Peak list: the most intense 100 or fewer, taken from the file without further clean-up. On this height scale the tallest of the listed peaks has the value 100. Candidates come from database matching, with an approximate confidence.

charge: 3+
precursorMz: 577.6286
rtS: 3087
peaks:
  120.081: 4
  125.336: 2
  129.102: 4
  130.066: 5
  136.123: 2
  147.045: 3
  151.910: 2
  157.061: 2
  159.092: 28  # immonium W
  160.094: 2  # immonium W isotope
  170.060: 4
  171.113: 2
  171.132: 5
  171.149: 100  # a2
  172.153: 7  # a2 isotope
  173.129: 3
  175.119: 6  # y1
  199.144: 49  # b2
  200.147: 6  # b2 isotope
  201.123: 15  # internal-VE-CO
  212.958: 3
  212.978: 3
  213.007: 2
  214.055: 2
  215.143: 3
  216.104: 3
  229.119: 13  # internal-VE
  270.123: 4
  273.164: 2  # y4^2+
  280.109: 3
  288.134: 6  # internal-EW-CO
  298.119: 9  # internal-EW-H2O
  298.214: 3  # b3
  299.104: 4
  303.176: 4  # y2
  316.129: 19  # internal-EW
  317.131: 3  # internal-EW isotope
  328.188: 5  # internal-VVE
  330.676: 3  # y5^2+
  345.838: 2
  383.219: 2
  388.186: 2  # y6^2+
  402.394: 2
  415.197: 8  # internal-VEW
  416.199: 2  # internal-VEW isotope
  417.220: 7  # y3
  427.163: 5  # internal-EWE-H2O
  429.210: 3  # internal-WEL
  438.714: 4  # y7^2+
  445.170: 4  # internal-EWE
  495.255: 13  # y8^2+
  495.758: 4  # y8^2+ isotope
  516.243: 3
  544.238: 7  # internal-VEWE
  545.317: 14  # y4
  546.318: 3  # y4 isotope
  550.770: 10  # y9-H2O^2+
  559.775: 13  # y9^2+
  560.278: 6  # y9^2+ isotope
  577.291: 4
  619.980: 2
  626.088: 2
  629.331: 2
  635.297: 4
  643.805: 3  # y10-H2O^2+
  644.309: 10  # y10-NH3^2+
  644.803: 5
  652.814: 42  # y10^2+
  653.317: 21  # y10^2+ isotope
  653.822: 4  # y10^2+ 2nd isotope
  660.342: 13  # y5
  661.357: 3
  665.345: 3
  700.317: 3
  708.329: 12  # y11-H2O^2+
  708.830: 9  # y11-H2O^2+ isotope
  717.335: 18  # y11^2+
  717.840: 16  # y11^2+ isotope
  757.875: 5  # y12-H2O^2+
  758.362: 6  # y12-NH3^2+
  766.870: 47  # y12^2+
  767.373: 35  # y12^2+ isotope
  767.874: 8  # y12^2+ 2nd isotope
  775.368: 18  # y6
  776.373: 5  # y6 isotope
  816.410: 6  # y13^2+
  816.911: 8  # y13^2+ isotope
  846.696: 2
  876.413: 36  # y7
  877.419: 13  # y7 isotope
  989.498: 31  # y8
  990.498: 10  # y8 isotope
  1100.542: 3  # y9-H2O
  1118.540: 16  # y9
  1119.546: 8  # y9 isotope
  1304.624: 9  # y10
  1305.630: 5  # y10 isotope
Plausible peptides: {"VVVEWELTDDKNQR": 0.99}
PTMs: none
Formula: C75H119N21O26
Calculated monoisotopic mass: 1729.8635 Da
Mass error: +0.3 ppm
Share of listed intensity explained: 89%
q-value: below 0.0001
Protein match: NPC intracellular cholesterol transporter 2 (NPC2, P79345)
Location: 124-137
Protein's organism: Bos taurus
Measured neutral mass: 1729.864 Da
Residues the ladder does not order: none

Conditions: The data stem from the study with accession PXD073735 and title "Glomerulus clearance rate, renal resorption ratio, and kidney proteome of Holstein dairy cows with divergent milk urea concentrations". Organism of origin: Bos taurus. Experimental condition: strain: German Holstein; material: kidney cortex and medulla; medium: total mixed ration, 15% crude protein. Protein digestion was performed with trypsin. The mass spectrometer used for acquisition was Q Exactive HF.